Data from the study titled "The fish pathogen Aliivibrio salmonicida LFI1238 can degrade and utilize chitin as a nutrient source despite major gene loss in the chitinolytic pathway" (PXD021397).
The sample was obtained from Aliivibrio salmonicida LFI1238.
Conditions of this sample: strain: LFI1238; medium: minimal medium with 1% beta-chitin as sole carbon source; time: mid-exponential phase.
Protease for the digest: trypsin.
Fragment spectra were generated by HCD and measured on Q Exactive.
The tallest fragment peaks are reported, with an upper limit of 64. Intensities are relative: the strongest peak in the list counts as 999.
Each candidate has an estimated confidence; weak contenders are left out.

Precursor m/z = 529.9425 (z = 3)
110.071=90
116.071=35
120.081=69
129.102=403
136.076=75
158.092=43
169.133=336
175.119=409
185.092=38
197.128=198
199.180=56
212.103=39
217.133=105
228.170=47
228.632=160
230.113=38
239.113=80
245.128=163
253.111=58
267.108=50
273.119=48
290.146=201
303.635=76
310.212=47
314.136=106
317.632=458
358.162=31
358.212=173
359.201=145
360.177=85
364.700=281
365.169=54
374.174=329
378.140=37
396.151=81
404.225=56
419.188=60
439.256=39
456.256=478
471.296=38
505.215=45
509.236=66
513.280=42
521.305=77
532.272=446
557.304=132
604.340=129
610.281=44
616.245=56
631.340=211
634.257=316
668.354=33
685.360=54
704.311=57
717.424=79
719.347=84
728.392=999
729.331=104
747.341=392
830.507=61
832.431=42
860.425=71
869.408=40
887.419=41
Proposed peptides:
- HTHEELIPVLEDR	99%
Mods: none
Molecular formula: C69H110N20O23
Monoisotopic mass: 1586.8053 Da
Backbone bonds with an ion: 10 of 12
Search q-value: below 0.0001
Order not shown by the fragments: H1-T2, H3-E4
Assignments:
* 175.12 = y1 +R
* 290.15 = y2 +D
* 419.19 = y3 +E
* 532.27 = y4 +L
* 631.34 = y5 +V
* 728.39 = y6 +P
* 364.70 = y6++
* 239.11 = b2 +HT
* 505.22 = b4 +HE
* 253.11 = b4++
* 634.26 = b5 +E
* 317.63 = b5++
* 747.34 = b6 +L
* 374.17 = b6++
* 860.43 = b7 +I
* 158.09 = y1-NH3
* 273.12 = y2-NH3
* 358.16 = b3-H2O
* 616.25 = b5-H2O
* 729.33 = b6-H2O
* 365.17 = b6-H2O++
* 719.35 = a6
* 832.43 = a7
* 169.13 = int PV-CO
* 197.13 = int PV
* 267.11 = int HE
* 310.21 = int IPV
* 378.14 = int HEE-H2O
* 396.15 = int HEE
* 439.26 = int PVLE
* 509.24 = int HEEL
* 110.07 = immonium H
Further peaks fit a co-eluting peptide: VKPFLISDGATPPSR (3+), giving b2 228.17, y3 359.20, y4 456.26, y5 557.30, y7 685.36, y9 887.42